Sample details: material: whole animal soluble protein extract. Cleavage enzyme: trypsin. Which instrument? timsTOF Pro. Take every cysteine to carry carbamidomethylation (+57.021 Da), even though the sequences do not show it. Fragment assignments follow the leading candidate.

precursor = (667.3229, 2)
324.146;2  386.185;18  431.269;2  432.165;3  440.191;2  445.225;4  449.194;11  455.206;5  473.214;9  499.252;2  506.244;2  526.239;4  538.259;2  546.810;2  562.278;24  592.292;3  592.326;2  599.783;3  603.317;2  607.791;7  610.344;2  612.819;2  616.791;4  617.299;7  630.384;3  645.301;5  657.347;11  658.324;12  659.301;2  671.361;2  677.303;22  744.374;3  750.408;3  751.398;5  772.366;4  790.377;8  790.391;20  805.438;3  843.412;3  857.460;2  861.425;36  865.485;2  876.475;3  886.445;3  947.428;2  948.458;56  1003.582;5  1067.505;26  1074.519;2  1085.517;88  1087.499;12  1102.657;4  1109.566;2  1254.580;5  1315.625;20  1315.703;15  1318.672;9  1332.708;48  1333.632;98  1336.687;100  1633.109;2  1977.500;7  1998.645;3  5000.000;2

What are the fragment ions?
449.194 y4; 562.278 y5; 677.303 y6; 790.391 y7; 861.425 y8; 948.458 y9; 1085.517 y10; 616.791 y11++; 386.185 b3; 473.214 b4; 657.347 b6; 772.366 b7; 432.165 y4-NH3; 659.301 y6-H2O; 843.412 y8-H2O; 1067.505 y10-H2O; 607.791 y11-H2O++; 455.206 b4-H2O; 526.239 b5-H2O; 744.374 a7; 658.324 prec-H2O++; 1333.632 prec

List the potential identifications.
TFHSALDLGCGR
Reliability: 99%

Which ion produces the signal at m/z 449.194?
mz=449.194; ion=y4; description=the last 4 residues (GCGR), charge 1+

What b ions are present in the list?
b3, b4, b6 and b7.

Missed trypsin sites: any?
Zero missed sites.